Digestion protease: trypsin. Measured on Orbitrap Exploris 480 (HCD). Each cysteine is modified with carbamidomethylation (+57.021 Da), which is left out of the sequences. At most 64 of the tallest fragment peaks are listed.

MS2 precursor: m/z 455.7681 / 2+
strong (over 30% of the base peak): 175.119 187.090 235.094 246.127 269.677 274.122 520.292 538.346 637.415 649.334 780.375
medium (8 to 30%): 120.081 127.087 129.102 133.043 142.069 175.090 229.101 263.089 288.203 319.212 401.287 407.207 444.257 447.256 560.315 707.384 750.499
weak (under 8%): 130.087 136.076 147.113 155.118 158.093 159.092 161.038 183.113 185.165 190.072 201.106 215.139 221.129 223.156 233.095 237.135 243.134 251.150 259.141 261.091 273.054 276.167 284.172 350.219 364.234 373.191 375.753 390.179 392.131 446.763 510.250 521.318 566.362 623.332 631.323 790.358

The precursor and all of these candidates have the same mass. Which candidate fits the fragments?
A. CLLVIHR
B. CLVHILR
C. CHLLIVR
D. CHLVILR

Candidate B.

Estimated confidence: secure
Fragment matches: 133.043: a1; 158.093: y1-NH3; 175.119: y1; 223.156: int HI-CO; 237.135: int VH; 246.127: a2; 251.150: int HI; 269.677: y4(2+); 274.122: b2; 288.203: y2; 319.212: y5(2+); 350.219: int LVH; 364.234: int HIL; 373.191: b3; 375.753: y6(2+); 401.287: y3; 446.763: prec-H2O(2+); 447.256: prec-NH3(2+); 510.250: b4; 521.318: y4-NH3; 538.346: y4; 623.332: b5; 637.415: y5; 750.499: y6
Apparently also in the isolation window: MMEIMTR, charge 2, m/z 456.21; its peaks: 263.089: b2; 276.167: y2; 392.131: b3; 407.207: y3; 520.292: y4; 649.334: y5; 780.375: y6